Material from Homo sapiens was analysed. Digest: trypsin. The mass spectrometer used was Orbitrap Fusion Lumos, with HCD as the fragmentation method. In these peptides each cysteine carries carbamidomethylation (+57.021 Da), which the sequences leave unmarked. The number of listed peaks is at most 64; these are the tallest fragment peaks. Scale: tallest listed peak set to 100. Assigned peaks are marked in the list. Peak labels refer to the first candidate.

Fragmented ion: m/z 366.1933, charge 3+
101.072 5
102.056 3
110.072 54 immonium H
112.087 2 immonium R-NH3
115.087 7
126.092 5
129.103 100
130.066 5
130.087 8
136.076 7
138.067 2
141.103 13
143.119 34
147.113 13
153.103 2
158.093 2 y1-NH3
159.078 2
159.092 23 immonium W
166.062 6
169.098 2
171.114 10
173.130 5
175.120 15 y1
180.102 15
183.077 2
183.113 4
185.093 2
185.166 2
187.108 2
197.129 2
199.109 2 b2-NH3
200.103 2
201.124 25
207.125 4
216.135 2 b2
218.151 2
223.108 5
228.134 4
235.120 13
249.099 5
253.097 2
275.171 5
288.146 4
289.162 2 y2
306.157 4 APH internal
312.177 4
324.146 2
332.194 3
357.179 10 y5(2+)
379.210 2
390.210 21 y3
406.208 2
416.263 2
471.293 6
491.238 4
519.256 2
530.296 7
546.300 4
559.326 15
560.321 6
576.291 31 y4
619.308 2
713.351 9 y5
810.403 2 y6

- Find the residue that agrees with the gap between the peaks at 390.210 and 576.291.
  Gap of 186.081 observed, consistent with residue mass 186.079 for tryptophan (W).

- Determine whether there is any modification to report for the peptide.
  The answer is no.

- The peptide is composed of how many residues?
  It has 9 residues.

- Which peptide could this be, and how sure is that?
  SKAPHWTNR
Match probability: 99%

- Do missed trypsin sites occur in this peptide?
  Missed cleavage count: 1; located after K2.

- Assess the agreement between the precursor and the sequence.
  Using the theoretical m/z of 366.1931, one obtains an error of +0.6 ppm.